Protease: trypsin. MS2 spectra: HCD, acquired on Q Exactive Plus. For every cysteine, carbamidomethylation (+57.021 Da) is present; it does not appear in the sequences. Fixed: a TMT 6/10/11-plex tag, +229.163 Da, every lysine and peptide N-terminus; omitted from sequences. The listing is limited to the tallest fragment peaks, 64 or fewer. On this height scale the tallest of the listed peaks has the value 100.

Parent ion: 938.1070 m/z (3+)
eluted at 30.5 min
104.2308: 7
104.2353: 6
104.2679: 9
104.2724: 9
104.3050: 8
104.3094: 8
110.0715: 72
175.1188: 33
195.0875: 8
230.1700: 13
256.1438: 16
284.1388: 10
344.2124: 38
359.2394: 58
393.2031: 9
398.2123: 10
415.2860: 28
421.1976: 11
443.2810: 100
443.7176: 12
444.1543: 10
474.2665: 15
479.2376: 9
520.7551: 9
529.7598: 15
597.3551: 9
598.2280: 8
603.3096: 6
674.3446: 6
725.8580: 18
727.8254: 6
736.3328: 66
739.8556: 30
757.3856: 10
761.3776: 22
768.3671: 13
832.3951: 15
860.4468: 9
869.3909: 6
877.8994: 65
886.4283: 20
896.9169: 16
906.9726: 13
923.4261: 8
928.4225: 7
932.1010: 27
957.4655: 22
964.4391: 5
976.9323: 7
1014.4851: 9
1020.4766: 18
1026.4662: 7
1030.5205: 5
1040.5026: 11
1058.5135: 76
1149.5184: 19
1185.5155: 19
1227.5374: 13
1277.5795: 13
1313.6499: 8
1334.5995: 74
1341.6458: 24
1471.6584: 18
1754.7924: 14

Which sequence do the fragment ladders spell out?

The precursor appears at m/z 938.1070 with charge 3+; its neutral mass is 2811.299 Da.

y series, read from the C-terminus, starting from water plus a proton (19.018):
y1 175.1188: +156.1010 = R
y3 359.2394: +184.1206 = maybe A + L/I; order not shown
y4 474.2665: +115.0271 = D
y5 603.3096: +129.0431 = E
y6 674.3446: +71.0350 = A
y7 761.3776: +87.0330 = S
y8 860.4468: +99.0692 = V
y9 1020.4766: +160.0298 = C(+57.02)
y10 1149.5184: +129.0418 = E
y11 1277.5795: +128.0611 = Q
y12 1334.5995: +57.0200 = G
y13 1471.6584: +137.0589 = H
y15 1754.7924: +283.1340 = maybe P + W; order not shown
Going from the last y ion to the whole peptide (MH+): 1057.51 = an open gap

The b-ion series, read from the N-terminus, with a start of 1.007 (one proton):
b1 344.2124: +343.2051 = N with the terminal +229.16
b2 443.2810: +99.0686 = V
b4 597.3551: +154.0741 = maybe G + P; order not shown
b5 757.3856: +160.0305 = C(+57.02)
b6 886.4283: +129.0427 = E
b7 957.4655: +71.0372 = A
b8 1058.5135: +101.0480 = T
b10 1341.6458: +283.1323 = maybe P + W; order not shown

These steps get as far as NV(154.0741 Da)CEAT(283.1323 Da)HGQECVSAED(184.1206 Da)R, leaving the gaps open.

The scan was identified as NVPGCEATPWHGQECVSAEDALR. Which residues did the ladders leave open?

Gap 154.0741 -> PG (154.074)
Gap 283.1323 -> PW (283.132)
Gap 184.1206 -> AL (184.121)
Total: 2811.291 Da calculated, 2811.299 Da from the precursor.

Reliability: high
Ions assigned: 110.0715 imm. H; 175.1188 y1; 195.0875 int. HG; 230.1700 cleaved tag; 256.1438 int. PW-CO; 284.1388 int. PW; 344.2124 b1; 359.2394 y3; 415.2860 a2; 421.1976 int. PWH; 443.2810 b2; 444.1543 int. PGCE; 474.2665 y4; 597.3551 b4; 603.3096 y5; 674.3446 y6; 727.8254 y13-NH3++; 736.3328 y13++; 739.8556 b11++; 757.3856 b5; 761.3776 y7; 768.3671 b12++; 832.3951 b13++; 860.4468 y8; 877.8994 y15++; 886.4283 b6; 896.9169 b14++; 928.4225 y16++; 932.1010 precursor-H2O+++; 957.4655 b7; 976.9323 b15++; 1020.4766 y9; 1026.4662 b16++; 1030.5205 a8; 1040.5026 b8-H2O; 1058.5135 b8; 1149.5184 y10; 1185.5155 y21++; 1227.5374 b20++; 1277.5795 y11; 1313.6499 a10; 1334.5995 y12; 1341.6458 b10; 1471.6584 y13; 1754.7924 y15